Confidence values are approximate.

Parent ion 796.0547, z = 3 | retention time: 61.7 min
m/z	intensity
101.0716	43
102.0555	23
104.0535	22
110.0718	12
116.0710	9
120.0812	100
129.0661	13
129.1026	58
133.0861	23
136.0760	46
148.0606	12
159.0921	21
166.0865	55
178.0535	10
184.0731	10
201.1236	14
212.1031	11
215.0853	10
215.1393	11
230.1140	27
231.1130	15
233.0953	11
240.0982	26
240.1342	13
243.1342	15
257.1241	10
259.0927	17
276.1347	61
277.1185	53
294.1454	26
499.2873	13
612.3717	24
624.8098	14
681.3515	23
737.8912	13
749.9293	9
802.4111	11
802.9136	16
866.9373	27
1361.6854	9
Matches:
  KEQILKDYDDLLEEMTQQF - 0.99
PTMs: none; Chemical formula: C105H164N24O37S; Precursor error: +0.5 ppm; Cleavages seen: 9 of 18; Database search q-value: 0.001
Fragment assignments: {"101.0716": "Imm-Q", "102.0555": "Imm-E", "104.0535": "Imm-M", "120.0812": "Imm-F", "136.0760": "Imm-Y", "166.0865": "y1", "212.1031": "int. TQ-H2O", "215.0853": "int. MT-H2O", "215.1393": "int. LE-CO", "230.1140": "int. TQ", "233.0953": "int. MT", "240.1342": "b2-H2O", "243.1342": "int. LE", "257.1241": "int. QQ", "259.0927": "int. EE", "276.1347": "y2-H2O", "277.1185": "y2-NH3", "294.1454": "y2", "499.2873": "b4", "612.3717": "b5", "624.8098": "b10^2", "681.3515": "b11^2", "737.8912": "b12^2", "802.4111": "b13^2", "802.9136": "b13^2 isotope", "866.9373": "b14^2", "1361.6854": "b11"}

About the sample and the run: The sample was sourced from Macrostomum lignano. The sample: strain: DV1; material: tail tissue; extract: deglycosylated. Proteolysis: Lys-N. The mass spectrometer used was Q Exactive, with HCD as the fragmentation method.